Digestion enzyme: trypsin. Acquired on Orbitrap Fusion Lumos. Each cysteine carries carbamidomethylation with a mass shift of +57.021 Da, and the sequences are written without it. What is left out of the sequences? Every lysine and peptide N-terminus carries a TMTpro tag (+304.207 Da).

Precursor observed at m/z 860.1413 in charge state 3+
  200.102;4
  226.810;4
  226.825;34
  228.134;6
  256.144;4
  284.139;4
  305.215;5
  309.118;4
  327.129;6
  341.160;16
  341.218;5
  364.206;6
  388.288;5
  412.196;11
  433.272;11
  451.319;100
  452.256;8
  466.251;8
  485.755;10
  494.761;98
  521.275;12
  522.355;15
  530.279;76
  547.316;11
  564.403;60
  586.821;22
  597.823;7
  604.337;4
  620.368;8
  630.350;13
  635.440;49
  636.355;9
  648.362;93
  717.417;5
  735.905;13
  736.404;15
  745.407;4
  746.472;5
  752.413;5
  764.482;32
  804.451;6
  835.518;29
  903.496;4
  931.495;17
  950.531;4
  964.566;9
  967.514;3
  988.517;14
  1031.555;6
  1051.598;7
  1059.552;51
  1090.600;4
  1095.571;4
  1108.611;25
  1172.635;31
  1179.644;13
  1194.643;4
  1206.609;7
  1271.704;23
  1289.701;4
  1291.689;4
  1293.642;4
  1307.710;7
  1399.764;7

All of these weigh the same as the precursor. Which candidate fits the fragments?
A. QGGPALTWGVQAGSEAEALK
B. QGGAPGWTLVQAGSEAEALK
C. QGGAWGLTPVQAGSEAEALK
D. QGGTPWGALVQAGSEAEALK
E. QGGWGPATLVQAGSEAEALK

Option D. Matched b and y ions: 15 for A, 16 for B, 16 for C, 19 for D and 16 for E.

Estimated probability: 99%
Fragment assignments: 451.319 y1, 648.362 b4, 564.403 y2, 1059.552 b8, 635.440 y3, 764.482 y4, 1172.635 b9, 835.518 y5, 1108.611 y8, 1271.704 b10, 931.495 b6, 341.160 internal PWG, 988.517 b7, 630.350 b4-H2O, 1179.644 y9, 412.196 internal PWGA, 433.272 b1, 547.316 b3, 964.566 y6, 620.368 a4, 1307.710 y10, 1051.598 y7, 1399.764 b11, 228.134 internal VQ, 1031.555 a8, 305.215 tag ion, 341.218 internal LVQ, 746.472 y4-H2O, 1289.701 y10-H2O, 903.496 a6, 284.139 internal PW, 200.102 internal QA, 256.144 internal PW-CO, 1090.600 y8-H2O